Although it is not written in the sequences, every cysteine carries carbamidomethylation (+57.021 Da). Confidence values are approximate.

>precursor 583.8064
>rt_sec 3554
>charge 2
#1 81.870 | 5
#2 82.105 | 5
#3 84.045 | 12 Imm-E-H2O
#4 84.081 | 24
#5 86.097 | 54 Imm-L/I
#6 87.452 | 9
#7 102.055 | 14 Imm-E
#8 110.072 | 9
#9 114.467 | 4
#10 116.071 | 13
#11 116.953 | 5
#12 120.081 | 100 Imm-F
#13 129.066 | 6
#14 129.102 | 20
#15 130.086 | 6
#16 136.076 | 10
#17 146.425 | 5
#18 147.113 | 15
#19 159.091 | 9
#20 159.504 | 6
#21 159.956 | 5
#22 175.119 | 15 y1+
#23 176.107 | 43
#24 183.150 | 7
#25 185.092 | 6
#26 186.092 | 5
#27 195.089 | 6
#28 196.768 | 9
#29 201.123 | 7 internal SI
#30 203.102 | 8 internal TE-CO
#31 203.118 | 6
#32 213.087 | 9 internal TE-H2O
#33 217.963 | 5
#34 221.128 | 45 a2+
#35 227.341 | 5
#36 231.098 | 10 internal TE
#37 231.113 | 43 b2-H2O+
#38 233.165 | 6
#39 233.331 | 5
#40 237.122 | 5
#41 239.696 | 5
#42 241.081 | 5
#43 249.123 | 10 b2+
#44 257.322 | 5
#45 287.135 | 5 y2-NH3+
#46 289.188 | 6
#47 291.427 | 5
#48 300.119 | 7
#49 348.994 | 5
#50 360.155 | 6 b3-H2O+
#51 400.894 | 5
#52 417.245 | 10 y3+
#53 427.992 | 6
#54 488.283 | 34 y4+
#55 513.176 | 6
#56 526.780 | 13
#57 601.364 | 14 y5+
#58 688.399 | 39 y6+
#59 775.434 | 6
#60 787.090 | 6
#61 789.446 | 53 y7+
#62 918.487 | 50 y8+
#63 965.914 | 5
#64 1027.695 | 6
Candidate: FTETSIALER [near certain, 99%]
Theoretical neutral mass: 1165.5979 Da
Error: +0.3 ppm
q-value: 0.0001
From protein: Phosphatase and actin regulator 4 (phactr4a, A0A8C4FH87)
Taxon: Dicentrarchus labrax
Measured neutral mass: 1165.598 Da
Order taken from the database: F1-T2, L8-E9

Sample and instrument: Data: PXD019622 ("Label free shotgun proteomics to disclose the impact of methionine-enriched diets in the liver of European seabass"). organism=Dicentrarchus labrax. Experimental condition: material: liver; time: 85 days of feeding. Protein digestion was performed with trypsin. Measurements were performed with Q Exactive as the instrument.